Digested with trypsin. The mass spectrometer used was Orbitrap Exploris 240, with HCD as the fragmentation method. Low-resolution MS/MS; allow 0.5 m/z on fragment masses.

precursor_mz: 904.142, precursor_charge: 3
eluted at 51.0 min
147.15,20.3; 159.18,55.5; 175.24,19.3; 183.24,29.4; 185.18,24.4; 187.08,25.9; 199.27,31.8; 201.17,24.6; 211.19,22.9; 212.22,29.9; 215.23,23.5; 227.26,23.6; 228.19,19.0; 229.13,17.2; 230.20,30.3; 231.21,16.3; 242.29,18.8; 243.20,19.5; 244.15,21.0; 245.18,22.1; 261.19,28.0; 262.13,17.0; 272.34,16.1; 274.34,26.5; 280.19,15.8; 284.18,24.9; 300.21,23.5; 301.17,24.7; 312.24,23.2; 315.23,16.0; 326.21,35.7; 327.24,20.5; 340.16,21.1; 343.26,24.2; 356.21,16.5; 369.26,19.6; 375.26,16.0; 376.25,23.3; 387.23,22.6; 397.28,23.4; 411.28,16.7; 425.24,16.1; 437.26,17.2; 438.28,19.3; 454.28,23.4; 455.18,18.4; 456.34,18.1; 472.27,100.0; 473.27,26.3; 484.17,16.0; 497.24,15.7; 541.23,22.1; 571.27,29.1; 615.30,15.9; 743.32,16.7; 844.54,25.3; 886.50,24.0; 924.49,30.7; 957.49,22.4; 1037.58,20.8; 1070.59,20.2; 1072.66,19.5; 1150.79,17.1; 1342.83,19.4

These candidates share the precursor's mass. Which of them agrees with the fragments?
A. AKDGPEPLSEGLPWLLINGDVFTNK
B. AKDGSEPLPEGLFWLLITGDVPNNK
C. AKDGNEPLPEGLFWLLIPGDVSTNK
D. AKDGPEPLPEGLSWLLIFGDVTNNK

B; AKDGSEPLPEGLFWLLITGDVPNNK. b and y ions matched to peaks: 5 for A, 14 for B, 9 for C and 5 for D.

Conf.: 0.99
Fragment ions:
  147.15 y1
  159.18 W immonium
  230.20 b5++
  243.20 y2-H2O
  244.15 y2-NH3
  261.19 y2
  315.23 b3
  343.26 b7++
  375.26 y3
  454.28 y4-H2O
  472.27 y4
  473.27 y4 isotope
  541.23 b11++
  571.27 y5
  743.32 y7
  844.54 y8
  957.49 y9
  1070.59 y10 or b20++